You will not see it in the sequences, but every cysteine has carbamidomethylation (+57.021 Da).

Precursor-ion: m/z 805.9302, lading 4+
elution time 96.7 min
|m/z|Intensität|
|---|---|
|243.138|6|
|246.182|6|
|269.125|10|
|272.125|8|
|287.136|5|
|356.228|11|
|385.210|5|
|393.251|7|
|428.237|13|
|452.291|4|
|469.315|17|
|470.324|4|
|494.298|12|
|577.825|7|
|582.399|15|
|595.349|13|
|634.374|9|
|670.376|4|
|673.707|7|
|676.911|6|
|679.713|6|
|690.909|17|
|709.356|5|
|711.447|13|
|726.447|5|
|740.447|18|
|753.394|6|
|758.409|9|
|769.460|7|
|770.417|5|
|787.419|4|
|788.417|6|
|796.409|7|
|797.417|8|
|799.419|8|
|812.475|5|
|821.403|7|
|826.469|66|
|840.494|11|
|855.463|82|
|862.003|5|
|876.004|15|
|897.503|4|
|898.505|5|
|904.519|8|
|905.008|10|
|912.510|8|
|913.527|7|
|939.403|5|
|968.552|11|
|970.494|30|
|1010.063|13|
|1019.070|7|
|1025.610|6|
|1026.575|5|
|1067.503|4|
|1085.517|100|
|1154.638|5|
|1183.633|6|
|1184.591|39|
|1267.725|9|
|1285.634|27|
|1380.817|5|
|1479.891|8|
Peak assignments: y2 (246.18), y3 (393.25), y4 (494.30), y5 (595.35), y6 (758.41), y7 (855.46), y7 2+ (428.24), y8 (970.49), y9 (1085.52), y10 (1184.59), y11 (1285.63), b3 (356.23), b4 (469.32), b5 (582.40), b6 (711.45), b7 (840.49), b8 (897.50), b9 (1025.61), b10 (1154.64), b10 2+ (577.83), b11 (1267.73), b11 2+ (634.37), b12 (1380.82), b12 2+ (690.91), b13 (1479.89), b13 2+ (740.45), b15 2+ (826.47), b16 2+ (876.00), b17 2+ (904.52), b18 2+ (968.55), b19 2+ (1019.07), b19 3+ (679.71), b22 2+ (1183.63), y9-H2O (1067.50), b4-NH3 (452.29), b19-H2O 2+ (1010.06), internal-GQT-H2O (269.13), internal-VGD (272.13), internal-GQT (287.14), internal-LVGD (385.21), internal-PYTTFV (709.36)
Potential peptides: {"KNIILEEGKEILVGDVGQTVDDPYTTFVK": "99%"}
Modifications: none
Molecular formula: C145H234N34O48
Theoretical neutral mass: 3219.6915 Da
Matched intensity: 83%
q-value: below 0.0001
Protein: Cofilin-1 (Cfl1, P18760)
Location: 45-73
Protein's organism: Mus musculus
Precursor neutral mass: 3219.692 Da
Order not shown by the fragments: K1-I3, G14-D15, V28-K29

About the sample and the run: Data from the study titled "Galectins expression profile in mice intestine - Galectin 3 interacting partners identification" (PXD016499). The sample was taken from Mus musculus. Recorded for this sample: strain: C57BL/6; material: jejunum enterocytes. The proteins underwent trypsin digestion. Dissociation method: HCD.